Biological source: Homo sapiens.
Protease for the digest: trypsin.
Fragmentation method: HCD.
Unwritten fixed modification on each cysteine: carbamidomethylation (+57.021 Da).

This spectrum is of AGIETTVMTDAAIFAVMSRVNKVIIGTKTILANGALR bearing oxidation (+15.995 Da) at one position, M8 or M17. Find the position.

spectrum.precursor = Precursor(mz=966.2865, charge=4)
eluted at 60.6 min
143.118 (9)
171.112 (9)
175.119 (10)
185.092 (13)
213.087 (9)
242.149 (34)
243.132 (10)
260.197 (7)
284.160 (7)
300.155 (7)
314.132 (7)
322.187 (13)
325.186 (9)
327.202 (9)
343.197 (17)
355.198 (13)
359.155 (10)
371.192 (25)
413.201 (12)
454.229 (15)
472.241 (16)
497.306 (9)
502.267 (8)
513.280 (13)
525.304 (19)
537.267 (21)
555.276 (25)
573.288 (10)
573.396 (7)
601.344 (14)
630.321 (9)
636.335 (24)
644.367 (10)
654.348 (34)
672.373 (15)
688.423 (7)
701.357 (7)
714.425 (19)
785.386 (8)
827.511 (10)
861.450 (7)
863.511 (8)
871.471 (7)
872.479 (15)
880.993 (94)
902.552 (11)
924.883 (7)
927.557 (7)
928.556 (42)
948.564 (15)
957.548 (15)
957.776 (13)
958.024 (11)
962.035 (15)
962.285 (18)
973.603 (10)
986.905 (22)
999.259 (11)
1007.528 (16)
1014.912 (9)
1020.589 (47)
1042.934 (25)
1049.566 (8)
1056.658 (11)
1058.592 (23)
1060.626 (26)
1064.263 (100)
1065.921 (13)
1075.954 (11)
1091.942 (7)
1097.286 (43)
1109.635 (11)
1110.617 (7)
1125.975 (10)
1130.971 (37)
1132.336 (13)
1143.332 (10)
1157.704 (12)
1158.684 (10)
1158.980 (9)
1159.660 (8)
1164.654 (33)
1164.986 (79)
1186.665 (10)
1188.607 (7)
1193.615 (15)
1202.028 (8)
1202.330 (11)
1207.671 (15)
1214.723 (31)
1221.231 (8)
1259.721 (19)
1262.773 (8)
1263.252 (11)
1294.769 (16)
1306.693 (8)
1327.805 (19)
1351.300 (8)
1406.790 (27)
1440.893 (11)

On the basis of y28^3 at 986.905, y29^3 at 1020.589 and y24^2 at 1294.769, the site that fits is M17, not M8. The site turns out to be M17: AGIETTVMTDAAIFAVM[Oxidation]SRVNKVIIGTKTILANGALR.

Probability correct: 0.98
Fragment ions: 143.118 -> internal-GI-28 | 171.112 -> internal-GI | 175.119 -> y1 | 242.149 -> b3 | 300.155 -> internal-GIE | 343.197 -> a4 | 359.155 -> internal-TDAA | 371.192 -> b4 | 454.229 -> b5-18 | 472.241 -> b5 | 513.280 -> y5-17 | 555.276 -> b6-18 | 573.288 -> b6 | 601.344 -> y6 | 654.348 -> b7-18 | 714.425 -> y7 | 785.386 -> b8-18 | 827.511 -> y8 | 863.511 -> y24^3 | 924.883 -> y26^3 | 928.556 -> y9 | 948.564 -> y27^3 | 962.035 -> precursor-17^4 | 962.285 -> precursor-17^4 isotope | 986.905 -> y28^3 | 1020.589 -> y29^3 | 1056.658 -> y10 | 1064.263 -> y30^3 | 1097.286 -> y31^3 | 1130.971 -> y32^3 | 1157.704 -> y11 | 1164.654 -> y33^3 | 1164.986 -> y33^3 isotope | 1207.671 -> y34^3 | 1214.723 -> y12 | 1221.231 -> y23^2 | 1294.769 -> y24^2 | 1327.805 -> y13 | 1351.300 -> y25^2 | 1440.893 -> y14